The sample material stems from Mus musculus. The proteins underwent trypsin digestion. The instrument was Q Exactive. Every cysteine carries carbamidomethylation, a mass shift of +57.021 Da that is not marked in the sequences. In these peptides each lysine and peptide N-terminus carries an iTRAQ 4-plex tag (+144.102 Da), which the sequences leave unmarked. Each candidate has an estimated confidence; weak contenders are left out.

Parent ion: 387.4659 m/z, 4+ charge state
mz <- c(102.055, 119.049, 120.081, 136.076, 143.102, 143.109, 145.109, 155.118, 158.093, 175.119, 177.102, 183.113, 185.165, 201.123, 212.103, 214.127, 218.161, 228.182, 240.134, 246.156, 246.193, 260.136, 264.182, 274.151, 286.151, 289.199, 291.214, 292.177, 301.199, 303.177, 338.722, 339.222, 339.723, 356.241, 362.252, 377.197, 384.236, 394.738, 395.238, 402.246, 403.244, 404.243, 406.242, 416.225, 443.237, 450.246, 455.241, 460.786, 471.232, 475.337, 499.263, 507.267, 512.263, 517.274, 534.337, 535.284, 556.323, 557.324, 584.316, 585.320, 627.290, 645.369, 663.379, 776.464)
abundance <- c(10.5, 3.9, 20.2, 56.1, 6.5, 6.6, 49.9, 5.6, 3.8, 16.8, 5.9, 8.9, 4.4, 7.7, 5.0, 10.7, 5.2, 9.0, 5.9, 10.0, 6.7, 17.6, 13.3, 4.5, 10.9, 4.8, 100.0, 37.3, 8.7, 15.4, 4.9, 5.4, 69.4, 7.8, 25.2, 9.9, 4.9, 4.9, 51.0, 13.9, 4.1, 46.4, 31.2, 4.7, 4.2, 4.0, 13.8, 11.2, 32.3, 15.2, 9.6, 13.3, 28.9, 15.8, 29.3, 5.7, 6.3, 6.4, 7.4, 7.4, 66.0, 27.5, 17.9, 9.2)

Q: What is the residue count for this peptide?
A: Residue count: 9.

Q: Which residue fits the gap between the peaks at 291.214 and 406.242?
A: The interval measures 115.028 and matches aspartate (D), residue mass 115.027.

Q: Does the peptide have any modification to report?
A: The answer is no.

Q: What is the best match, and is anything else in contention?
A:
1. FYGDLEKDK, probability 99%

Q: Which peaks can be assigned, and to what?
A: 291.214: y1, 406.242: y2, 339.723: y3²⁺, 404.243: y4²⁺, 460.786: y5²⁺, 292.177: b1, 455.241: b2, 512.263: b3, 627.290: b4, 395.238: y4-H2O²⁺, 264.182: a1, 384.236: int. EK-H2O, 402.246: int. EK, 499.263: int. EKD-H2O, 517.274: int. EKD, 102.055: imm E, 120.081: imm F, 136.076: imm Y, 145.109: intact tag

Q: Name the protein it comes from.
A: Calreticulin (Calr, P14211), residues 56 to 64.

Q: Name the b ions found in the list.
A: b1, b2, b3 and b4.

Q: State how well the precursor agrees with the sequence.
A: The expected m/z is 387.4674, making the error -3.8 ppm.

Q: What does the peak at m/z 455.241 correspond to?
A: Peak at m/z 455.241, assigned b2: the first 2 residues (FY), charge 1+.